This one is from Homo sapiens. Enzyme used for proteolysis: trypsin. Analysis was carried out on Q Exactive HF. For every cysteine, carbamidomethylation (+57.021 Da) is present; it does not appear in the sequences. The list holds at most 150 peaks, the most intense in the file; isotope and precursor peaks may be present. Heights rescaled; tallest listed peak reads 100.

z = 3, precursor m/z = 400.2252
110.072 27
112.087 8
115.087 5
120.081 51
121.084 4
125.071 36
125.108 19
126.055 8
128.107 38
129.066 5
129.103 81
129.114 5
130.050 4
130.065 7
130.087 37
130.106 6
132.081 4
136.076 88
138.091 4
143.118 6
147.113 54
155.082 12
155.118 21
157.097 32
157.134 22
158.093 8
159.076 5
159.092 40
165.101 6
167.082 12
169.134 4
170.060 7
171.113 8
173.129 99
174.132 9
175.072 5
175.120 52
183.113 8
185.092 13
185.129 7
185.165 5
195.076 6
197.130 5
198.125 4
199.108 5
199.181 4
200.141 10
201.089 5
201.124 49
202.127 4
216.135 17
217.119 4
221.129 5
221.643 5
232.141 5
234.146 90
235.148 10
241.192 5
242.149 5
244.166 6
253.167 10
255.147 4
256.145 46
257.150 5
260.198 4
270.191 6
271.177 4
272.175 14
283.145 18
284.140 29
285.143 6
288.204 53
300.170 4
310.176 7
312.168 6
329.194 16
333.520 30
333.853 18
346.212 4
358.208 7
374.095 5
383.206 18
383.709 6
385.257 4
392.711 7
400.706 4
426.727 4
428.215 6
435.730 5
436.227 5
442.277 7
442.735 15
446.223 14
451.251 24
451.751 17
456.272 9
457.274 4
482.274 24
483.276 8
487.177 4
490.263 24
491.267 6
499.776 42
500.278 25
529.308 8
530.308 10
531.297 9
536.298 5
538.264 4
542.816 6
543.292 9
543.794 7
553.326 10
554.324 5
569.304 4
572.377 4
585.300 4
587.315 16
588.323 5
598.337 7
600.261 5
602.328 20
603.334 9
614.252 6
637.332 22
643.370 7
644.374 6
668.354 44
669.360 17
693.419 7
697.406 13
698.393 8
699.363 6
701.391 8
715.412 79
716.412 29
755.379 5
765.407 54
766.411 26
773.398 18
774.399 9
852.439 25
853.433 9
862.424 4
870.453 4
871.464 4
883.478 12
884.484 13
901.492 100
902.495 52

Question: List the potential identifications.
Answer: LSPWIRPDSK [secure]

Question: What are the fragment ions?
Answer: y7 = 901.492, a2 = 173.129, y2 = 234.146, y1-H2O = 129.103, y6 = 715.412, y1 = 147.113, internal PWIRPD = 765.407, y7 iso1 = 902.495, b2 = 201.124, y8^2+ = 499.776, imm(W) = 159.092, y1-NH3 = 130.087, y8^3+ = 333.520, y6 iso1 = 716.412, internal PWIRPD iso1 = 766.411, y8^2+ iso1 = 500.278, internal IRPD = 482.274, y7^2+ = 451.251, y5 = 602.328, y8^3+ iso1 = 333.853, y2-H2O = 216.135, y7^2+ iso1 = 451.751, y7-NH3^2+ = 442.735, y4 = 446.223, y6-H2O = 697.406, y7-H2O iso1 = 884.484, y7-H2O = 883.478, internal PWIR = 553.326, y2 iso1 = 235.148, y5 iso1 = 603.334, a2 iso1 = 174.132, internal WIR = 456.272, y9^2+ = 543.292, imm(R-NH3) = 112.087, b2-H2O = 183.113, internal IRPD iso1 = 483.276, y6^2+ = 358.208, y9^2+ iso1 = 543.794, y4-H2O = 428.215, internal PWIR iso1 = 554.324, imm(R) = 129.114, b2 iso1 = 202.127, internal WIR iso1 = 457.274, y5-NH3 = 585.300, y2-NH3 = 217.119